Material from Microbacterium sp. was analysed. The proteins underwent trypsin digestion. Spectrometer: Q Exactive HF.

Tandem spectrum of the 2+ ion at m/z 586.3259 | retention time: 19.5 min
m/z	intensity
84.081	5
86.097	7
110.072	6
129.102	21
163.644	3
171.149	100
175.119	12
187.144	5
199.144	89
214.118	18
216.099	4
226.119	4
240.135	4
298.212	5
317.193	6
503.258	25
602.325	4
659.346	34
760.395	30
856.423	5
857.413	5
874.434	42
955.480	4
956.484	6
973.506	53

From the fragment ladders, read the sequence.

Neutral precursor mass: 1170.637 Da, from m/z 586.3259 at charge 2+.

y ladder from the C-terminus, baseline water + proton = 19.018:
y1 175.119: +156.101 = R
y3 317.193: +142.074 = tentatively A + A
y? 503.258: +186.065 = a gap consistent with W, or A + D, or E + G
y? 602.325: +99.067 = V
y? 659.346: +57.021 = G
y? 760.395: +101.049 = T
y? 874.434: +114.039 = N
y? 973.506: +99.072 = V
Spacing between the final y ion and MH+: 198.14 = tentatively V + V

b series from the N-terminal end, starting value H+ (1.007):
b2 199.144: +198.137 = tentatively V + V
b3 298.212: +99.068 = V

These steps get as far as [gap 198.137]VNTGV[gap 186.065][gap 142.074]R, leaving the gaps open.

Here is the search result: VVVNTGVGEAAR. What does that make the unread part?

VV accounts for the 198.137 gap (calc. 198.137).
GE accounts for the 186.065 gap (calc. 186.064).
AA accounts for the 142.074 gap (calc. 142.074).
Its calculated mass is 1170.636 Da, and the precursor gives 1170.637.

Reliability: 0.99
Peaks accounted for:
* 171.149 = a2
* 175.119 = y1
* 199.144 = b2
* 214.118 = int VN
* 216.099 = int NT
* 298.212 = b3
* 317.193 = y3
* 503.258 = y5
* 602.325 = y6
* 659.346 = y7
* 760.395 = y8
* 856.423 = y9-H2O
* 857.413 = y9-NH3
* 874.434 = y9
* 956.484 = y10-NH3
* 973.506 = y10